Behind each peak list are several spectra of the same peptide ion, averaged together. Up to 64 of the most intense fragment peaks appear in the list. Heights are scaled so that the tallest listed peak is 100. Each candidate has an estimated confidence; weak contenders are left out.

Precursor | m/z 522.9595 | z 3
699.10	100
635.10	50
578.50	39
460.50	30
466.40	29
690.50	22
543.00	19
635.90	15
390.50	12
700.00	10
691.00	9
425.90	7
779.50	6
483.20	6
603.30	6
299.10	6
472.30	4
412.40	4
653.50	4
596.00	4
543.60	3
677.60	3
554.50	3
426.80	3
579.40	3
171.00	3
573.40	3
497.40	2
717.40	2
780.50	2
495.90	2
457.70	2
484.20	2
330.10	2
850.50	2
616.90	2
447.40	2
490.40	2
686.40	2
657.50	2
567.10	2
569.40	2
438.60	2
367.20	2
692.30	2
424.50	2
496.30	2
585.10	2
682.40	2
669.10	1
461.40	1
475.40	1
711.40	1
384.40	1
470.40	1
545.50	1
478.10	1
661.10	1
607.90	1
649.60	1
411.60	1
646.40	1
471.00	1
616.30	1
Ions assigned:
171.00  b2
299.10  b3
390.50  y7++
412.40  b4
425.90  y8++
460.50  y13-H2O+++
466.40  b5-NH3 or y13+++
483.20  b5
484.20  b5 13C
543.00  y10++
554.50  b6
578.50  y11++
635.10  y12++
699.10  y13++
717.40  b7
779.50  y7
780.50  y7 13C
850.50  y8
What it could be:
1) GIQLAAYAPLVHGEK (secure)
Source protein: Uncharacterized oxidoreductase C2F3.05c (SPAC2F3.05c, O14088)
Order taken from the database: G1-I2, P9-K15

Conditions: Material from Schizosaccharomyces pombe was analysed. The fragmentation method was CID. Fragment tolerance: 0.5 m/z.